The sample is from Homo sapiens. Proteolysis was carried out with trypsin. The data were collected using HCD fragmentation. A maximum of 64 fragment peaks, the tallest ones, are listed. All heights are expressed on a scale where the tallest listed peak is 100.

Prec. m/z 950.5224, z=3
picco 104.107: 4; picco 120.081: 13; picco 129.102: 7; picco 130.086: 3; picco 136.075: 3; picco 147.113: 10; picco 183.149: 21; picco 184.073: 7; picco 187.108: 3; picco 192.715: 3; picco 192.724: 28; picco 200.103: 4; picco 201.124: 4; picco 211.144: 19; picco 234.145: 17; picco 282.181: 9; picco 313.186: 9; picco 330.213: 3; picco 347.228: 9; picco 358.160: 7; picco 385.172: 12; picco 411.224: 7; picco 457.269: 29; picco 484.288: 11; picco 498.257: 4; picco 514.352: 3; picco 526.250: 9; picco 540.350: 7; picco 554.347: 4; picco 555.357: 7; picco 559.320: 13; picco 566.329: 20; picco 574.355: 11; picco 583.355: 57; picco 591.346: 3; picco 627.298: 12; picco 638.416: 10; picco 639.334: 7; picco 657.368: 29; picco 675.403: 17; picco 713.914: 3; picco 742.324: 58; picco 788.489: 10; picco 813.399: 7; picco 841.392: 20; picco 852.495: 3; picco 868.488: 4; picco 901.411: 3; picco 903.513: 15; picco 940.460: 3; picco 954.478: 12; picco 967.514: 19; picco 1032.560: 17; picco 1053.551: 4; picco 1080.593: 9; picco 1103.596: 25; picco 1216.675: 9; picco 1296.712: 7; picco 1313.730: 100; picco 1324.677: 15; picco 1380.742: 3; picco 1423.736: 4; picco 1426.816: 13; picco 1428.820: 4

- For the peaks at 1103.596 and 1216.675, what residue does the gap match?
  It works out to 113.079, which fits leucine or isoleucine (L/I) (residue mass 113.084).

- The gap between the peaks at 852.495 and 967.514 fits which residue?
  Delta = 115.019; match: aspartate (D) (residue mass 115.027).

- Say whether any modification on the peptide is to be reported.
  Yes. Present: carbamylation on the N-terminus.

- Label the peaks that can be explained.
  147.113: y_1 +K; 234.145: y_2 +S; 347.228: y_3 +L; 574.355: y_5 +NI; 675.403: y_6 +T; 788.489: y_7 +I; 903.513: y_8 +D; 1032.560: y_9 +E; 1103.596: y_10 +A; 1216.675: y_11 +L; 1313.730: y_12 +P; 657.368: y_12 2+; 1426.816: y_13 +L; 713.914: y_13 2+; 484.288: b_4; 583.355: b_5 +V; 852.495: b_8 +PTA; 967.514: b_9 +D; 1080.593: b_10 +L; 1324.677: b_12 +ED; 1423.736: b_13 +V; 130.086: y_1-NH3; 1296.712: y_12-NH3; 566.329: b_5-NH3; 129.102: a_1; 555.357: a_5; 183.149: int. LP-CO; 200.103: int. AQ; 201.124: int. LS; 211.144: int. LP; 282.181: int. PLA; 358.160: int. DLE; 385.172: int. PTAD; 411.224: int. PLAE; 498.257: int. PTADL; 526.250: int. PLAED; 627.298: int. PTADLE; 639.334: int. PLAEDI

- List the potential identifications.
  [Carbamyl]-LAQKVPTADLEDVLPLAEDITNILSK (0.98)

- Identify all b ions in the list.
  b4, b5, b8, b9, b10, b12 and b13.

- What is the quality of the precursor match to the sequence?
  The m/z calculates to 950.5217, so the error is +0.7 ppm.

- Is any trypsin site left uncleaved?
  1 left uncut: after K4.

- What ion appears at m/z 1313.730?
  Peak m/z 1313.730 -> y_12: the last 12 residues (PLAEDITNILSK), charge 1+.